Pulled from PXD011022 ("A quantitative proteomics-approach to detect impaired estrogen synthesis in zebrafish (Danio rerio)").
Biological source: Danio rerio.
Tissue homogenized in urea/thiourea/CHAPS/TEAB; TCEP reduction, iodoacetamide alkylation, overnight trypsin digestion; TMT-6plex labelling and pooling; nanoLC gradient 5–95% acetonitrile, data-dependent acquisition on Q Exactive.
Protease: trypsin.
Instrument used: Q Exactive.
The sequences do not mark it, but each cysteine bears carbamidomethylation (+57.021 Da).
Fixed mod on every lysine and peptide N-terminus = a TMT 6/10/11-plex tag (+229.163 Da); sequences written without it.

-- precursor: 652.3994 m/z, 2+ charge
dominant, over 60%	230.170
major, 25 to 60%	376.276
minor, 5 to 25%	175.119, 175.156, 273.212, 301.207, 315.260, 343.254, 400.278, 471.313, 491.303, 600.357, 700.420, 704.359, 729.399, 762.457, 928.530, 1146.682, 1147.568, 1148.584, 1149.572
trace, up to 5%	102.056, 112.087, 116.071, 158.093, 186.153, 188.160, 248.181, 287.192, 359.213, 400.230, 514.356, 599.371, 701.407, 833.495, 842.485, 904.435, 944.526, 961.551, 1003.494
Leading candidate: IQAGTIDK (99%)
PTMs: only the fixed ones; Error: -5.4 ppm; Matched intensity: 56%; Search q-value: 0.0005; Source protein: Lumican (lum, Q6IQQ7); Precursor neutral mass: 1302.784 Da; Order not shown by the fragments: none
Marked peaks:
- 230.170: whole tag
- 315.260: a1
- 343.254: b1
- 376.276: y1
- 471.313: b2
- 491.303: y2
- 514.356: a3
- 599.371: b4
- 700.420: b5
- 762.457: y5
- 833.495: y6
- 928.530: b7
- 944.526: y7-NH3
- 961.551: y7
Looks chimeric with: AVAEELSAER (2+), giving y1 175.119, b2 400.278, b4 600.357, y6 704.359, b5 729.399, b6 842.485, y8 904.435